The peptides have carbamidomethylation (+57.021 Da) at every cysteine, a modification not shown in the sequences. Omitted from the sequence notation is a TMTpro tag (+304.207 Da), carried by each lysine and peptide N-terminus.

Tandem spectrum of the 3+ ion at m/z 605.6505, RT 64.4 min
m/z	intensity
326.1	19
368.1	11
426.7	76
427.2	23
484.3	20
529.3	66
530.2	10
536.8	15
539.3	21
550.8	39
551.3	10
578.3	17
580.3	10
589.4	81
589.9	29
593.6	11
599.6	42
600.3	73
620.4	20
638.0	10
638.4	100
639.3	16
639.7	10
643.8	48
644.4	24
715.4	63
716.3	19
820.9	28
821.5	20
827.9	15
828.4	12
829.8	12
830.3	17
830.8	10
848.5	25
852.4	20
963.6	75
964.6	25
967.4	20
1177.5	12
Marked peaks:
- 529.3: y5
- 600.3: y6 +A
- 715.4: y7 +D
- 852.4: y8 +H
- 426.7: y8++
- 967.4: y9 +D
- 484.3: y9++
- 1177.5: y11 +PL
- 589.4: y11++
- 539.3: b2 +FS
- 638.4: b3 +V
- 848.5: b5 +PL
- 963.6: b6 +D
- 550.8: b7++ +H
- 643.8: b9++ +DA
- 820.9: b13++
- 580.3: y11-H2O++
- 620.4: b3-H2O
- 530.2: y5 isotope
- 639.3: b3 isotope
- 716.3: y7 isotope
- 964.6: b6 isotope
Likeliest peptide: FSVPLDHDAPAGER - 99%
Modified residues: only the fixed ones; Error: +0.7 ppm; Bonds covered: 8 of 13; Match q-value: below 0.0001; Taxon: Streptomyces formicae; Measured neutral mass: 1813.930 Da; Residues whose order the peaks leave open: F1-S2, P4-L5, P10-E13

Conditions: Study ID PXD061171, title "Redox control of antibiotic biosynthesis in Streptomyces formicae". Sampled organism(s): Streptomyces formicae. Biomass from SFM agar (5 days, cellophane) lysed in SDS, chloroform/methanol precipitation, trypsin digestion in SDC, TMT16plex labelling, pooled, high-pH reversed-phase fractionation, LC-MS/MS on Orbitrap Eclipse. Sample details: material: whole-cell biomass; medium: SFM agar; time: 5 days growth. Proteins were digested with trypsin. Instrument and fragmentation method: Orbitrap Eclipse, CID. Fragment masses are of low resolution, good to about 0.5 m/z.